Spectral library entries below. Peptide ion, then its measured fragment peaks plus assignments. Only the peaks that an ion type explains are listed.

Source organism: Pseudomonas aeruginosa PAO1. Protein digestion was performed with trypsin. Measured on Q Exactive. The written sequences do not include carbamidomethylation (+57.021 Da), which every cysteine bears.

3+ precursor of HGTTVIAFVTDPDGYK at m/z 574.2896
195.088 63 b2
270.107 72 int. PDG
340.690 72 b7^2
367.197 371 y3
397.182 85 b4
433.172 71 int. PDGY
478.239 162 b5-18
482.225 78 y4
496.251 612 b5
521.247 143 y9^2
561.266 140 y5-18
579.275 999 y5
609.336 451 b6
662.366 60 b7-18
680.370 423 b7
694.305 157 y6
795.351 462 y7
827.440 204 b8
894.427 147 y8
1112.519 67 y10
P(correct): 99%

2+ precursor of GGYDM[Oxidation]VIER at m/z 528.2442
158.092 49 y1-17
175.119 686 y1
287.136 39 y2-17
304.161 303 y2
417.247 662 y3
426.136 67 int. YDM[Oxidation]
476.176 47 b5-64
516.314 615 y4
575.247 63 b6-64
599.348 531 y5-64
663.346 243 y5
714.378 999 y6-64
761.354 59 y6-17
778.379 518 y6
P(correct): 99%

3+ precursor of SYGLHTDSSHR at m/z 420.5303
158.093 23 y1-17
175.119 220 y1
223.108 999 a2
239.114 40 int. HT
251.103 34 b2
251.150 33 int. LH
308.172 119 int. GLH
312.178 24 y2
399.211 22 y3
411.187 334 y7-18^2
486.244 240 y4
496.240 101 y9-18^2
505.244 147 y9^2
601.267 161 y5
685.296 29 y6-17
702.316 406 y6
839.375 84 y7
P(correct): 99%

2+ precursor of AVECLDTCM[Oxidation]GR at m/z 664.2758
171.113 746 b2
175.119 225 y1
232.140 178 y2
576.257 308 y5-64
691.279 408 y6-64
755.278 999 y6
868.360 436 y7
1028.393 334 y8
P(correct): 99%